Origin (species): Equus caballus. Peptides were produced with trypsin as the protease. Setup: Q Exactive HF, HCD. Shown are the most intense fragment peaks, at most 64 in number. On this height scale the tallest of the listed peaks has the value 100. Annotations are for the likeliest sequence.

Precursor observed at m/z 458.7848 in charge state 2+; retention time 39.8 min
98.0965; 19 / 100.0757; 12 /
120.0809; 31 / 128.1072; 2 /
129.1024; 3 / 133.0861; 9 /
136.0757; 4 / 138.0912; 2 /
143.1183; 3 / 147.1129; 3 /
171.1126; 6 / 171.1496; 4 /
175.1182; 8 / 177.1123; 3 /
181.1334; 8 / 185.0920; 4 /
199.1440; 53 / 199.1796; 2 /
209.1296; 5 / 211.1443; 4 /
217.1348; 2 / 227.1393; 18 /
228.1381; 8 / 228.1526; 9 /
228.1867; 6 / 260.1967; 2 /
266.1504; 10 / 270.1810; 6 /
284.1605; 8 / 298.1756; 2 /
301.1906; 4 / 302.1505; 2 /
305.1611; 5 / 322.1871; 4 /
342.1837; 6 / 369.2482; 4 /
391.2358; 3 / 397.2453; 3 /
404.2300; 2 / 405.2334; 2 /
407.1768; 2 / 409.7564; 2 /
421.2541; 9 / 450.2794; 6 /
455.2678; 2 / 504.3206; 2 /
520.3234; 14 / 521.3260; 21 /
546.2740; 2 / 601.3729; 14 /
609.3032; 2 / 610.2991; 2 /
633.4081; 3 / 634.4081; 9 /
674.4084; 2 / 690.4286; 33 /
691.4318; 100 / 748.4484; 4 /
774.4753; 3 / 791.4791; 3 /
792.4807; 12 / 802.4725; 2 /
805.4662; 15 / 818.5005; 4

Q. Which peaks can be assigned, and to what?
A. 175.1182 -> y1 +R; 322.1871 -> y2 +F; 421.2541 -> y3 +V; 520.3234 -> y4 +V; 633.4081 -> y5 +L; 690.4286 -> y6 +G; 791.4791 -> y7 +T; 227.1393 -> b2 +[+26.0157]-VT; 284.1605 -> b3 +G; 397.2453 -> b4 +L; 305.1611 -> y2-NH3; 404.2300 -> y3-NH3; 209.1296 -> b2-H2O; 266.1504 -> b3-H2O; 98.0965 -> a1; 199.1440 -> a2; 369.2482 -> a4; 143.1183 -> int. GL-CO; 171.1126 -> int. GL; 270.1810 -> int. GLV; 120.0809 -> F immonium

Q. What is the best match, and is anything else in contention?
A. [+26.0157]-VTGLVVFR
How sure: 90%